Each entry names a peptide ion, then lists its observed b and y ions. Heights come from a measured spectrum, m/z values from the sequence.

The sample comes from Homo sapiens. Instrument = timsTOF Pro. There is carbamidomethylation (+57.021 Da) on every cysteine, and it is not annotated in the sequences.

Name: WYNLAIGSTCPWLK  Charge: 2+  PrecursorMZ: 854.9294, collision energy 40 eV
350.150 100 b(2)
446.276 32 y(3)
464.193 61 b(3)
543.329 51 y(4)
577.277 44 b(4)
648.314 61 b(5)
703.360 29 y(5)
761.398 32 b(6)
891.439 39 y(7)
905.452 74 b(8)
948.461 45 y(8)
1061.545 54 y(9)
1132.582 32 y(10)
1166.530 47 b(10)
1245.666 47 y(11)

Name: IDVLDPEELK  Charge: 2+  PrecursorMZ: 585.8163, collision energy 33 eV
229.118 44 b(2)
328.187 80 b(3)
556.298 84 b(5)
615.335 100 y(5)
730.362 83 y(6)
843.446 67 y(7)
942.514 56 y(8)
1057.541 38 y(9)

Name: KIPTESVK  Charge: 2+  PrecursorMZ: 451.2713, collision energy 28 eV
333.213 52 y(3)
462.256 35 y(4)
563.304 100 y(5)
660.356 50 y(6)
773.440 12 y(7)

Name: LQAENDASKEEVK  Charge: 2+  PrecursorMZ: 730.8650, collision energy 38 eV
242.150 100 b(2)
313.187 54 b(3)
375.224 47 y(3)
442.230 24 b(4)
504.266 59 y(4)
632.361 31 y(5)
671.299 10 b(6)
719.393 46 y(6)
790.430 61 y(7)
905.457 27 y(8)
957.464 32 b(9)
1019.500 64 y(9)
1086.506 15 b(10)
1148.543 49 y(10)
1215.549 53 b(11)
1219.580 41 y(11)
1314.617 24 b(12)

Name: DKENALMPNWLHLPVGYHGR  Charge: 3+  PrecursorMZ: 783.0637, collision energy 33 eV
393.206 85 y(7)^2+
487.215 92 b(4)
518.278 100 y(9)^2+
558.252 54 b(5)
589.284 61 y(5)
671.336 66 b(6)
725.351 90 b(12)^2+
773.407 45 y(13)^2+
781.893 69 b(13)^2+
785.405 88 y(7)
802.376 66 b(7)
830.419 90 b(14)^2+
838.928 66 y(14)^2+
895.470 62 y(15)^2+
898.489 60 y(8)
988.010 86 y(17)^2+
989.996 90 b(17)^2+
1035.548 9 y(9)
1052.531 54 y(18)^2+
1058.525 79 b(18)^2+
1116.578 40 y(19)^2+
1312.635 67 b(11)
1334.712 63 y(11)

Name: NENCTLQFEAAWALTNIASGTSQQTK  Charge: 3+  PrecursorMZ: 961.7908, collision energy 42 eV
376.219 50 y(3)
454.228 64 y(9)^2+
504.278 95 y(4)
518.166 47 b(4)
692.357 9 y(6)
710.376 53 y(14)^2+
732.298 82 b(6)
749.379 68 y(7)
803.415 74 y(15)^2+
836.411 41 y(8)
860.357 100 b(7)
874.452 100 y(17)^2+
907.448 98 y(9)
938.974 95 y(18)^2+
1007.425 77 b(8)
1012.508 69 y(19)^2+
1020.532 57 y(10)
1134.575 31 y(11)
1136.468 61 b(9)
1183.603 10 y(22)^2+
1207.505 63 b(10)
1235.623 54 y(12)
1278.542 56 b(11)
1348.707 61 y(13)
1419.744 30 y(14)

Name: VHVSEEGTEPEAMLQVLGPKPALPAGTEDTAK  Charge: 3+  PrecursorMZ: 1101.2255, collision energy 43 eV
237.135 82 b(2)
633.286 86 b(12)^2+
681.320 100 b(6)
738.342 71 b(7)
839.389 87 b(8)
968.432 76 b(9)
1170.600 71 y(12)

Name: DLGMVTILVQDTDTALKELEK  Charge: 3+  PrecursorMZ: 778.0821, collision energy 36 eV
229.118 45 b(2)
286.140 61 b(3)
417.180 54 b(4)
516.249 17 b(5)
518.282 64 y(4)
523.790 96 y(9)^2+
617.296 21 b(6)
646.377 17 y(5)
695.857 100 y(12)^2+
730.380 79 b(7)
759.461 96 y(6)
801.933 78 y(14)^2+
830.498 59 y(7)
843.464 77 b(8)
858.475 45 y(15)^2+
908.999 65 y(16)^2+
931.546 43 y(8)
958.533 89 y(17)^2+
1024.053 77 y(18)^2+
1046.573 52 y(9)
1052.564 63 y(19)^2+
1147.620 80 y(10)
1262.647 66 y(11)
1390.706 36 y(12)

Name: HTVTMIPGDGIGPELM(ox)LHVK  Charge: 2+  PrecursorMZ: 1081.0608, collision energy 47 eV
383.240 100 y(3)
570.270 89 b(5)
683.354 86 b(6)
780.407 92 b(7)
952.456 83 b(9)
1209.666 22 y(11)
1478.767 70 y(14)

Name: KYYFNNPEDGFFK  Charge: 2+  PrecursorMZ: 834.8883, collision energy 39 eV
294.181 41 y(2)
498.271 60 y(4)
602.297 100 b(4)
613.298 46 y(5)
839.393 66 y(7)
953.436 48 y(8)
1375.595 20 b(11)

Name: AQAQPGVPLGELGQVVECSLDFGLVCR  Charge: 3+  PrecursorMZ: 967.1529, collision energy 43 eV
335.150 35 y(2)
399.199 70 b(4)
434.218 44 y(3)
496.251 65 b(5)
547.302 56 y(4)
553.273 82 b(6)
604.324 86 y(5)
652.341 85 b(7)
727.842 17 y(12)^2+
751.392 48 y(6)
866.419 46 y(7)
919.500 42 b(10)
926.458 100 y(16)^2+
979.503 60 y(8)
1048.542 50 b(11)
1066.535 40 y(9)
1124.559 56 y(20)^2+
1226.566 72 y(10)
1251.130 61 y(23)^2+
1355.608 46 y(11)
1445.775 42 b(15)
1454.677 37 y(12)